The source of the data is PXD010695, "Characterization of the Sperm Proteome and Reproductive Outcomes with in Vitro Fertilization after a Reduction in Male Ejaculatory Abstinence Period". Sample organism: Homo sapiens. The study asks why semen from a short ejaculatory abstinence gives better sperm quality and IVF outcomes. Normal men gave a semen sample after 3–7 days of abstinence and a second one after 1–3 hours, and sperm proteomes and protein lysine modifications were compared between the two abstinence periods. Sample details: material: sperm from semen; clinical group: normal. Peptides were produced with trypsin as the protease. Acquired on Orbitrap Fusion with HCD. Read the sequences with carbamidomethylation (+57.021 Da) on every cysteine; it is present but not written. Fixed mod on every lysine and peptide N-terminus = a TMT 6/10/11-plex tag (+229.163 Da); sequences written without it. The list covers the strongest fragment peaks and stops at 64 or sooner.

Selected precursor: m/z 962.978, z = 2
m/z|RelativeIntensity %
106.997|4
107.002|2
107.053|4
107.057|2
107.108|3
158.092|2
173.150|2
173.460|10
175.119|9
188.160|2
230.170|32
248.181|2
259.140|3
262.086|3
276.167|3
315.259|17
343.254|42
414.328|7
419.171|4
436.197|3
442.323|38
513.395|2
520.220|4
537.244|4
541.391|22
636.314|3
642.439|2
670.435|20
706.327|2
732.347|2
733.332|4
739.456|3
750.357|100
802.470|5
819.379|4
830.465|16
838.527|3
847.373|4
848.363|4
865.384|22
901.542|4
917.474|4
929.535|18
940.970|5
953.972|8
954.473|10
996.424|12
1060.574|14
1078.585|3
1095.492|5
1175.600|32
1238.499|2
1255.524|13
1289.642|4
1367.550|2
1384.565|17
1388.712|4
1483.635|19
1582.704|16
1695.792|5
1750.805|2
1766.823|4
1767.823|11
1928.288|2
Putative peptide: LVVECVMN[Deamidated]NVTCTR
Estimated confidence: 99%
Molecular formula: C76[13C]4H138N21[15N]O26S3; Backbone bonds with an ion: 13 of 13; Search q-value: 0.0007; Neutral mass: 1923.941 Da
Annotation:
750.36	y(6)
343.25	b(1)
442.32	b(2)
1175.60	b(8)
230.17	intact tag
541.39	b(3)
865.38	y(7)
670.44	b(4)
1483.64	y(12)
929.54	b(6)
1384.57	y(11)
315.26	a(1)
1582.70	y(13)
830.47	b(5)
1060.57	b(7)
1255.52	y(10)
996.42	y(8)
954.47	prec-NH3^2+
175.12	y(1)
953.97	prec-H2O^2+
414.33	a(2)
1095.49	y(9)
802.47	a(5)
419.17	y(3)-NH3
848.36	y(7)-NH3
847.37	y(7)-H2O
520.22	y(4)-NH3
1289.64	b(9)
537.24	y(4)
1388.71	b(10)
901.54	a(6)
733.33	y(6)-NH3
259.14	y(2)-NH3
276.17	y(2)
636.31	y(5)
436.20	y(3)
262.09	TC internal
642.44	a(4)
513.40	a(3)
732.35	y(6)-H2O
1367.55	y(11)-NH3
158.09	y(1)-NH3
1238.50	y(10)-NH3